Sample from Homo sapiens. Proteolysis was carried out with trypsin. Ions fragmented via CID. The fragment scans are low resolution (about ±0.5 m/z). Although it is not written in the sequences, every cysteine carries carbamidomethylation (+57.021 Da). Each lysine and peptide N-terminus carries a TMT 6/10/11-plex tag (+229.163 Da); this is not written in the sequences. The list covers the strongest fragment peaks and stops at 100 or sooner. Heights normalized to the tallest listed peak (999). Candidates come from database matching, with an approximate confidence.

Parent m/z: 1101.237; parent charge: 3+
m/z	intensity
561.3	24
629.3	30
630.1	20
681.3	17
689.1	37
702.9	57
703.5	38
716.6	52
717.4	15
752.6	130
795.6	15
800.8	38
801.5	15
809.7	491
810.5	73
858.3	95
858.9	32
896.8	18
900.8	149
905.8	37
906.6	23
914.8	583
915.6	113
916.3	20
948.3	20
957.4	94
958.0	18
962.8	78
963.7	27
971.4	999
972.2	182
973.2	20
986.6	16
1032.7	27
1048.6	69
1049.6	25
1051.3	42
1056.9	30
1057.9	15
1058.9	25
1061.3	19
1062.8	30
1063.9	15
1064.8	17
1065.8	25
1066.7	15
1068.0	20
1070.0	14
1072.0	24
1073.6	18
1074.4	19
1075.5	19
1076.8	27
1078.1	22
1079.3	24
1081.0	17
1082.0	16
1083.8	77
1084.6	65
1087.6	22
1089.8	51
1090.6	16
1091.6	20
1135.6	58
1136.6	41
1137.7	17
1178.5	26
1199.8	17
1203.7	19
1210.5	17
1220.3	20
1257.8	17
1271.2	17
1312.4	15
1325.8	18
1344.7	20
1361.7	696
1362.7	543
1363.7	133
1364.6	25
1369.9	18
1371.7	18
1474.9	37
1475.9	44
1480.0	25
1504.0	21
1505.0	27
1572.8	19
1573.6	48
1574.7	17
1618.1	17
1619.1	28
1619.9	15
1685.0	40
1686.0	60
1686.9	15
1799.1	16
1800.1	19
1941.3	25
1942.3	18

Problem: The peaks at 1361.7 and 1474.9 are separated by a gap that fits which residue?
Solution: For a gap of 113.2, the match is leucine or isoleucine (L/I), with residue mass 113.1.

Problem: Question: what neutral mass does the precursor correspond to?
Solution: Using (m/z − 1.00728) × 3, the mass is 3300.689 Da.

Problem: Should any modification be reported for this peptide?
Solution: No, none.

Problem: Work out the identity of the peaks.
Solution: 1048.6 -> y8, 1361.7 -> y11, 1474.9 -> y12, 1685.0 -> y14, 1058.9 -> y18++, 561.3 -> b3, 1032.7 -> b5, 1089.8 -> b6, 1504.0 -> b10, 752.6 -> b10++, 809.7 -> b11++, 858.3 -> b12++, 1941.3 -> b14, 971.4 -> b14++, 1344.7 -> y11-NH3, 1475.9 -> a10, 914.8 -> b13++ or y22+++, 1049.6 -> y8 isotope, 1090.6 -> b6 isotope, 1362.7 -> y11 isotope, 1942.3 -> b14 isotope

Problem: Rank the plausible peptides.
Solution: DSENKGPAFVNPLIPESPEEEELFR (confidence 0.99)